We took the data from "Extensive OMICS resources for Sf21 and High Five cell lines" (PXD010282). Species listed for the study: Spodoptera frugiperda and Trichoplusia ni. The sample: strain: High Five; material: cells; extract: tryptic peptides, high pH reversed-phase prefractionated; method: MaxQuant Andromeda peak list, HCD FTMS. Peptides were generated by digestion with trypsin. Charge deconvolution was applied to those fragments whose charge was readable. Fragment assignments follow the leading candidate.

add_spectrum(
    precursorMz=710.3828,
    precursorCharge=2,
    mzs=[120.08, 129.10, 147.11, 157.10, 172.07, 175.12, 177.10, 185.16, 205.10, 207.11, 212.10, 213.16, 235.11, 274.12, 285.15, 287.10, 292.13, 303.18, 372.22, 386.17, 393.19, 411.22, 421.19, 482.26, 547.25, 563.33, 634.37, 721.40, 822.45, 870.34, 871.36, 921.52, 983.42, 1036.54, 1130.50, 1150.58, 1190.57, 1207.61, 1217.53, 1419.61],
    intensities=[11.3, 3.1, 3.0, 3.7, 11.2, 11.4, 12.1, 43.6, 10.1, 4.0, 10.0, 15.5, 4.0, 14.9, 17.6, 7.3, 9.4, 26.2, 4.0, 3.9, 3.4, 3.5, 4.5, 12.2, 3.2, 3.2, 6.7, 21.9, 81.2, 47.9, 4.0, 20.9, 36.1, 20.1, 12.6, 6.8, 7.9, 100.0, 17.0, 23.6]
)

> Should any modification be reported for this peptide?
Nope.

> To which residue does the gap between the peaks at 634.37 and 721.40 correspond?
Spacing 87.03 -> serine (S), residue mass 87.03.

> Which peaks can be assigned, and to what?
- y1, 175.12
- y2, 303.18
- y4, 563.33
- y5, 634.37
- y6, 721.40
- y7, 822.45
- y8, 921.52
- y9, 1036.54
- y10, 1150.58
- y11, 1207.61
- b2, 213.16
- y11-NH3, 1190.57
- a2, 185.16
- internal VG-CO, 129.10
- internal VG, 157.10
- internal GN, 172.07
- internal GND, 287.10
- internal VGND, 386.17
- imm. F, 120.08

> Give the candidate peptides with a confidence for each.
LVGNDVTSAFLQR
Confidence: 99%
Also possible: -

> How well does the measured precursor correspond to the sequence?
Calculation gives m/z 710.3832, hence an error of -0.5 ppm.

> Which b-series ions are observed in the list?
b2.